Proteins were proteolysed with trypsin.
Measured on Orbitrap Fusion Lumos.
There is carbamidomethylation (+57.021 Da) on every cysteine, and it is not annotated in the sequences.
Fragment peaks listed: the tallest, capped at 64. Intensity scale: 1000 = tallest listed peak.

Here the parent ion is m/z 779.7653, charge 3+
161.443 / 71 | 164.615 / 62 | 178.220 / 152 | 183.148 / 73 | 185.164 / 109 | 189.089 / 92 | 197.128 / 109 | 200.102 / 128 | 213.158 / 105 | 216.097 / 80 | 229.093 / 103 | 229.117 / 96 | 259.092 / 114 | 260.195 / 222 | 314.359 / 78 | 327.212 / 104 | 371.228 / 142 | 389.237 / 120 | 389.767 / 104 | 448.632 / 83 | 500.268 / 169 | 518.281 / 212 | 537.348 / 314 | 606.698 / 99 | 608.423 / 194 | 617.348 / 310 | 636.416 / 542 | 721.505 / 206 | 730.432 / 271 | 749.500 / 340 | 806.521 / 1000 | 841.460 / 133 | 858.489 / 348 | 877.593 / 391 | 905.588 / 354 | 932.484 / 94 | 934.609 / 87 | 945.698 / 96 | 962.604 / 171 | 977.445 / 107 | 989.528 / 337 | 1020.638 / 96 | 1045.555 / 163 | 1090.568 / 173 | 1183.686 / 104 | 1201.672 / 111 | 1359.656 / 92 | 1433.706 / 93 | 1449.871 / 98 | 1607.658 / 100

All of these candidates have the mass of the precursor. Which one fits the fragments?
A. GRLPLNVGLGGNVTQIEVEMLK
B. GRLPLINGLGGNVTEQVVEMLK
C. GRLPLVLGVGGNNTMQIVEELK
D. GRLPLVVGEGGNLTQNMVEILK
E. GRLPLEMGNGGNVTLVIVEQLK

Select C (GRLPLVLGVGGNNTMQIVEELK).

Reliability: high
Fragment annotation:
int. LV-28 185.164
int. LV 213.158
int. NT 216.097
int. NN 229.093
int. VE 229.117
int. EE 259.092
y(2) 260.195
b(3) 327.212
y(3)-18 371.228
y(3) 389.237
y(4)-18 500.268
y(4) 518.281
b(5) 537.348
a(6) 608.423
y(5) 617.348
b(6) 636.416
a(7) 721.505
y(6) 730.432
b(7) 749.500
b(8) 806.521
y(7)-17 841.460
y(7) 858.489
a(9) 877.593
b(9) 905.588
a(10) 934.609
b(10) 962.604
y(8) 989.528
y(9) 1090.568